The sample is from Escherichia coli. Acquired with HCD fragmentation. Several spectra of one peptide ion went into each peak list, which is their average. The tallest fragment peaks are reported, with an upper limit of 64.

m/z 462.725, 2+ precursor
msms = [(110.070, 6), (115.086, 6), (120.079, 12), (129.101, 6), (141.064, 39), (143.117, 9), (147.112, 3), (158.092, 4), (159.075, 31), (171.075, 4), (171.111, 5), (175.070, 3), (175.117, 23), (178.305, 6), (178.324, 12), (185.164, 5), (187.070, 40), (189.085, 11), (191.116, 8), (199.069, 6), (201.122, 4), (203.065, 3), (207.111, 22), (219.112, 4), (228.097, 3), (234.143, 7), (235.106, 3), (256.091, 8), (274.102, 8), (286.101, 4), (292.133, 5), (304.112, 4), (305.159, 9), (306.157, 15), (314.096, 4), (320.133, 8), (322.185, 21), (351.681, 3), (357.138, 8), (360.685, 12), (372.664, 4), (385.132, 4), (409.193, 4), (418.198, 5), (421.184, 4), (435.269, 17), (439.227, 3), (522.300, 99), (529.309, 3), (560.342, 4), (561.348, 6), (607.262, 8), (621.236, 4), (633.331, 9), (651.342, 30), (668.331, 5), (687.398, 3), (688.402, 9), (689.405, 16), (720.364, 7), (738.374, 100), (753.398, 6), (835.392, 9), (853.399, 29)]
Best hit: ADSESLFR 99%
PTMs: none; Elemental formula: C39H61N11O15; Order not fixed by the main ion series: none
Peak identities:
120.079 → imm F
158.092 → y1-NH3
159.075 → a2
175.070 → DS-CO internal
175.117 → y1
187.070 → b2
201.122 → SL internal
203.065 → DS internal
256.091 → b3-H2O
274.102 → b3
286.101 → SES-H2O internal
304.112 → SES internal
305.159 → y2-NH3
322.185 → y2
360.685 → y6-H2O^2+
385.132 → b4-H2O
418.198 → y7-H2O^2+
435.269 → y3
522.300 → y4
633.331 → y5-H2O
651.342 → y5
720.364 → y6-H2O
738.374 → y6
835.392 → y7-H2O
853.399 → y7